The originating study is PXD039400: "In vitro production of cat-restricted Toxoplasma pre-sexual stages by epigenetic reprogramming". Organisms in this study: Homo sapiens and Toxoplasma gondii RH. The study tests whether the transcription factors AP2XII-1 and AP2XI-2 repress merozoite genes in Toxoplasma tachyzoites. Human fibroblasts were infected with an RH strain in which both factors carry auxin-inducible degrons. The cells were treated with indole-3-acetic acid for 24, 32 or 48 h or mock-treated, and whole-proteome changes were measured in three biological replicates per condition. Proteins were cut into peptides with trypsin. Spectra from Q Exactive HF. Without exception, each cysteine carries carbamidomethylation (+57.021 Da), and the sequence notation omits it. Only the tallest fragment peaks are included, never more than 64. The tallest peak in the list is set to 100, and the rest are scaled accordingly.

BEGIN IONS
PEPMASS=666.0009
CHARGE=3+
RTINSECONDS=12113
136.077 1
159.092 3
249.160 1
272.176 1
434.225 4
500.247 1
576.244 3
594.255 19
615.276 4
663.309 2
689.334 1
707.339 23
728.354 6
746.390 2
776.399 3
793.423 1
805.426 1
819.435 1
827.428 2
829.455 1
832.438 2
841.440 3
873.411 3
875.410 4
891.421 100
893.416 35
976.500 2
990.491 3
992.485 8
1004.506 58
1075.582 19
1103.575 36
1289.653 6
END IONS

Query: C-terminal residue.
Residue: lysine (K).

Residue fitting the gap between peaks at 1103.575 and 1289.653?
The spacing of 186.078 matches tryptophan (W), whose residue mass is 186.079.

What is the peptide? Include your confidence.
YIDRDLDLVWLCGTEK [99%]

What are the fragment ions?
434.225 y4+
594.255 y5+ +C
707.339 y6+ +L
893.416 y7+ +W
992.485 y8+ +V
663.309 b5+
776.399 b6+ +L
891.421 b7+ +D
1004.506 b8+ +L
1103.575 b9+ +V
1289.653 b10+ +W
576.244 y5-H2O+
689.334 y6-H2O+
875.410 y7-H2O+
873.411 b7-H2O+
249.160 a2+
1075.582 a9+
500.247 IDRD internal
136.077 Imm-Y
159.092 Imm-W

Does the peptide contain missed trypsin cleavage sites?
The chain stayed uncut after R4, which makes 1.

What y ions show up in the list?
y4, y5, y6, y7 and y8.

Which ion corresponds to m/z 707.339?
Peak at m/z 707.339, assigned y6+: the last 6 residues (LCGTEK), charge 1+.